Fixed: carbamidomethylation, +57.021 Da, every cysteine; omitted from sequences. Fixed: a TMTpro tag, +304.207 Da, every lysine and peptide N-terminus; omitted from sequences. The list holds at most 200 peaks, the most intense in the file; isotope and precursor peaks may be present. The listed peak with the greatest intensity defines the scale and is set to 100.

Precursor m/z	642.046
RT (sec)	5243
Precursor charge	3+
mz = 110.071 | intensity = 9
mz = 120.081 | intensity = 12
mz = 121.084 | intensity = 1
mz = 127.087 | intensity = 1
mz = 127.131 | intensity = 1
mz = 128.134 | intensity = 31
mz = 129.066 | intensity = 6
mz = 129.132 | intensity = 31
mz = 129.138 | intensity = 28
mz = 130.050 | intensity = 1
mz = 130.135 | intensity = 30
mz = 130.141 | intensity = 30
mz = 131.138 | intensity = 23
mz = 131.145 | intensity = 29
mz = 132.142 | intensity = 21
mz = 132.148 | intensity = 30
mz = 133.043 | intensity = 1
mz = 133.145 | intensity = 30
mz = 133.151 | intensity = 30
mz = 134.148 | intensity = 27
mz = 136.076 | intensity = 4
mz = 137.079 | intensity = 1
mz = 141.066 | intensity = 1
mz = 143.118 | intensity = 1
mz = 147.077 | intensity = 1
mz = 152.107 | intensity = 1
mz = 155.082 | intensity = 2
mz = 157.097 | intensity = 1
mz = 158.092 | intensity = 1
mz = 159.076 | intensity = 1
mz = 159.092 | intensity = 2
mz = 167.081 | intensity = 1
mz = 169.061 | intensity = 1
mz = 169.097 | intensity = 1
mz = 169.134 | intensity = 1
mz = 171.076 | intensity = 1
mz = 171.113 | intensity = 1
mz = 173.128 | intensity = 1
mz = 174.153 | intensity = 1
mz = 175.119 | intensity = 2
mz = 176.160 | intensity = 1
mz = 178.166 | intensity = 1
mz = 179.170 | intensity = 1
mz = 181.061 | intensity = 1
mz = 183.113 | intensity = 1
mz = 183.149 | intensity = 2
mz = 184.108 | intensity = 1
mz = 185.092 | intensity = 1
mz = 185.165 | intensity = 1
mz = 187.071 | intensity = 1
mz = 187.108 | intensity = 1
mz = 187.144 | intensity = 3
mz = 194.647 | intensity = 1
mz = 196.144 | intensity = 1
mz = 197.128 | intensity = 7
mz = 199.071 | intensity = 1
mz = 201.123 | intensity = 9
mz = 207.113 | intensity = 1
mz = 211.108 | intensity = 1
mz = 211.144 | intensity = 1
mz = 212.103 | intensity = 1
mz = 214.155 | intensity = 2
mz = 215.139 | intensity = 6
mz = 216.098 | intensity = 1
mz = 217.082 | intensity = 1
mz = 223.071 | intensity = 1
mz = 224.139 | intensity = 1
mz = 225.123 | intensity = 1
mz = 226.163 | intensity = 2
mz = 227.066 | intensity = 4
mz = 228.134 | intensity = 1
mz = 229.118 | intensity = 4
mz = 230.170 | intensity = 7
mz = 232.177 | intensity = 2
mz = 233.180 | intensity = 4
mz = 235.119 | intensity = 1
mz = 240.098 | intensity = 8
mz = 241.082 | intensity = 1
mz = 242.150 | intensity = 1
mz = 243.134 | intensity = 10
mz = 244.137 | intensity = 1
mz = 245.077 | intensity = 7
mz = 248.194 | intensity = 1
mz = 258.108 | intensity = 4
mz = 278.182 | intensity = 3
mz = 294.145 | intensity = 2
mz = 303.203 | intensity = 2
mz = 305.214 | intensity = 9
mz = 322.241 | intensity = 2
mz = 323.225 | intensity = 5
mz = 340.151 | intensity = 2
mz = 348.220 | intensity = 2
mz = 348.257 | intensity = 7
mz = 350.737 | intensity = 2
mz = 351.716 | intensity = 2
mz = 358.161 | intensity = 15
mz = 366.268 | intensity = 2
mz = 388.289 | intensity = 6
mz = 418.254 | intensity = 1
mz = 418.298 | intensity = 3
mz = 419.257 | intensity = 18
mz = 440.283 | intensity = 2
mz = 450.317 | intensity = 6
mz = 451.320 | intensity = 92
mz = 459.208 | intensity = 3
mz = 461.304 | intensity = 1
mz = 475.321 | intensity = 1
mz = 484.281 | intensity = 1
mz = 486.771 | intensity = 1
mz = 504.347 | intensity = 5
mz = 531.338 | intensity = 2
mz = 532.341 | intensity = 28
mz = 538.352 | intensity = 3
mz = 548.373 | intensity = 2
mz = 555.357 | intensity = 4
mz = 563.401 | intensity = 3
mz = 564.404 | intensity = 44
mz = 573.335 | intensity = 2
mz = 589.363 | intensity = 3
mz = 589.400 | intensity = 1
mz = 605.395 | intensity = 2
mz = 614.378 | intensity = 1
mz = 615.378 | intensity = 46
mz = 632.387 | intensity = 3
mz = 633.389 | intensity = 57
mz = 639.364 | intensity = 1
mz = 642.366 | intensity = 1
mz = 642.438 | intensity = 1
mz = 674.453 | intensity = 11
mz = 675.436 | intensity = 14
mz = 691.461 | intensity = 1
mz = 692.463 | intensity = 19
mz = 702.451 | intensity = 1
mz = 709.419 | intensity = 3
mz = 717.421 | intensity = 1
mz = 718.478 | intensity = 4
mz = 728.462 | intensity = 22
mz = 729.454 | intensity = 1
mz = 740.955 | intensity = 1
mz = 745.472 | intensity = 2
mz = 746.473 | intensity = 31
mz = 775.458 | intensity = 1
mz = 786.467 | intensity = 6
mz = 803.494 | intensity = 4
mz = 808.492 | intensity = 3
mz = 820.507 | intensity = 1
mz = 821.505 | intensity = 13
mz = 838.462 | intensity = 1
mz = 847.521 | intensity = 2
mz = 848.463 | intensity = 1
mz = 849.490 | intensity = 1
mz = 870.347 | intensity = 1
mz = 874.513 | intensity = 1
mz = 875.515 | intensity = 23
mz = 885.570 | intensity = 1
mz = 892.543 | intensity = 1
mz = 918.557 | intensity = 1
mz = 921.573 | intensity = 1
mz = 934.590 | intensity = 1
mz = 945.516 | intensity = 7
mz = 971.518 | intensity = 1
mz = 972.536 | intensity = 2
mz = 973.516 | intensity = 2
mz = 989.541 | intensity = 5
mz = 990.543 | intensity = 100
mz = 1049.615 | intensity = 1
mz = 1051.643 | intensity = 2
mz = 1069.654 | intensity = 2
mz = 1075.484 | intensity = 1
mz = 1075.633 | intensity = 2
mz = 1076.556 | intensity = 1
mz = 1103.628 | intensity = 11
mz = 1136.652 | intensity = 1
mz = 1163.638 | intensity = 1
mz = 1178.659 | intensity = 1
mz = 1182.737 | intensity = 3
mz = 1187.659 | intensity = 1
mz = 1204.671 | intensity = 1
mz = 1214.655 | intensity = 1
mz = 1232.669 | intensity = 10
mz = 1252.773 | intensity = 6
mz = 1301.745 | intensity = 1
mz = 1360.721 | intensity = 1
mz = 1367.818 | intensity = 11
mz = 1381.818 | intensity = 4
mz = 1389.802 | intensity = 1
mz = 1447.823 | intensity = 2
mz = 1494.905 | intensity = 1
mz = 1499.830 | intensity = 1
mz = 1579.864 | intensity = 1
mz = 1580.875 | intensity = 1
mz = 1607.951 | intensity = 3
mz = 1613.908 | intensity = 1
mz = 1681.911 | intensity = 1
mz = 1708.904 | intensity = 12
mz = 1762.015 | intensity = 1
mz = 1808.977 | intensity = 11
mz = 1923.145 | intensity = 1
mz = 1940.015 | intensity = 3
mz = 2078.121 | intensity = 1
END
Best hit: NITLEDLEQLK
Conf.: 0.99
Elemental formula: C73[13C]14H148N16[15N]4O27
Monoisotopic mass: 1923.1174 Da
Explained intensity: 79%
Bond coverage: 10 of 10
Protein's organism: Rattus norvegicus
Termini: one end was not made by the enzyme
Annotation: 127.131 = tag reporter; 128.134 = tag reporter; 129.132 = tag reporter; 129.138 = tag reporter; 130.135 = tag reporter; 130.141 = tag reporter; 131.138 = tag reporter; 131.145 = tag reporter; 132.142 = tag reporter; 132.148 = tag reporter; 133.145 = tag reporter; 133.151 = tag reporter; 134.148 = tag reporter; 187.144 = int. IT-CO; 197.128 = int. IT-H2O; 201.123 = int. DL-CO; 214.155 = int. QL-CO; 215.139 = int. IT; 217.082 = int. ED-CO; 225.123 = int. LE-H2O; 226.163 = y1^2+; 227.066 = int. ED-H2O; 229.118 = int. DL; 240.098 = int. EQ-H2O; 242.150 = int. QL; 243.134 = int. LE; 244.137 = int. LE 13C; 245.077 = int. ED; 258.108 = int. EQ; 305.214 = whole tag; 340.151 = int. LED-H2O; 358.161 = int. LED; 419.257 = b1; 451.320 = y1; 459.208 = int. TLED; 504.347 = a2; 532.341 = b2; 564.404 = y2; 605.395 = a3; 615.378 = b3-H2O; 633.389 = b3; 674.453 = y3-H2O; 675.436 = y3-NH3; 692.463 = y3; 718.478 = a4; 728.462 = b4-H2O; 729.454 = b4-NH3; 746.473 = b4; 803.494 = y4-H2O; 821.505 = y4; 847.521 = a5; 875.515 = b5; 934.590 = y5; 972.536 = b6-H2O; 973.516 = b6-NH3; 990.543 = b6; 1049.615 = y6; 1075.633 = a7; 1103.628 = b7; 1178.659 = y7; 1204.671 = a8; 1214.655 = b8-H2O; 1232.669 = b8; 1360.721 = b9

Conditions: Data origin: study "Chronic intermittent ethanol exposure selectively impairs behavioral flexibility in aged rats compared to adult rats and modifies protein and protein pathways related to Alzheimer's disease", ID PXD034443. Sample origin: Rattus norvegicus. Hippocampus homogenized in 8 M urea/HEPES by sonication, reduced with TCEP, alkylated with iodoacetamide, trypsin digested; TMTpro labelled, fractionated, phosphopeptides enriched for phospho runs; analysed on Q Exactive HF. Experimental condition: material: hippocampus; time: aged (70 weeks old at start); tmt mix: ethanol gavage and water gavage rats; fraction: 1. The digesting enzyme was trypsin. MS instrument: Q Exactive HF.